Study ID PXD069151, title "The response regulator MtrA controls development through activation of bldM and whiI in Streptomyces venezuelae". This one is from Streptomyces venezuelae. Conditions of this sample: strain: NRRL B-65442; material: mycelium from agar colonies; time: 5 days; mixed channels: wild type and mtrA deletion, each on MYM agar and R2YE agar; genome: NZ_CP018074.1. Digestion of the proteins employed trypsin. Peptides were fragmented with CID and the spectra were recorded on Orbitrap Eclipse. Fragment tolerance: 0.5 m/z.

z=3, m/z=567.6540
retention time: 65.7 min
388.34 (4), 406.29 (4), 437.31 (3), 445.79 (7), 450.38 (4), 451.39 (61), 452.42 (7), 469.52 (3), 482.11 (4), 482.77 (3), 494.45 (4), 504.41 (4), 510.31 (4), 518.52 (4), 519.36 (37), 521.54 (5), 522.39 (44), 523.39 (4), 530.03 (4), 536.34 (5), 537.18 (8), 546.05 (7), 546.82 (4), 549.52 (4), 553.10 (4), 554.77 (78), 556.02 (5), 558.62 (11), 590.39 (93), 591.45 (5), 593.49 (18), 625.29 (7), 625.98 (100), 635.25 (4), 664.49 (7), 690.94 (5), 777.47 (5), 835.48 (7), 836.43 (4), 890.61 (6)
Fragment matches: y1 +K(tmtpro) (451.39), y2 +A (522.39), y3 +A (593.49), y4 +A (664.49), y5²⁺ +F (406.29), b4 (777.47), b5 +L (890.61), b5²⁺ (445.79), b6²⁺ +F (519.36), b7²⁺ +A (554.77), b8²⁺ +A (590.39), b9²⁺ +A (625.98), y2-H2O (504.41), y1 isotope (452.42), y2 isotope (523.39)
Interpretation: (tmtpro)-DNNELFAAAK(tmtpro), high
PTMs: a TMTpro tag on the N-terminus and a TMTpro tag on K10
Chemical formula: C63[13C]14H123N15[15N]4O23
Matched intensity: 80%
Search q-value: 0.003
Source protein: Pyridoxal 5'-phosphate synthase subunit PdxS (pdxS, A0A5P2DKI2)
Position in protein: 189-198
Organism: Streptomyces venezuelae
Neutral mass: 1699.940 Da
Order not fixed by the main ion series: D1-E4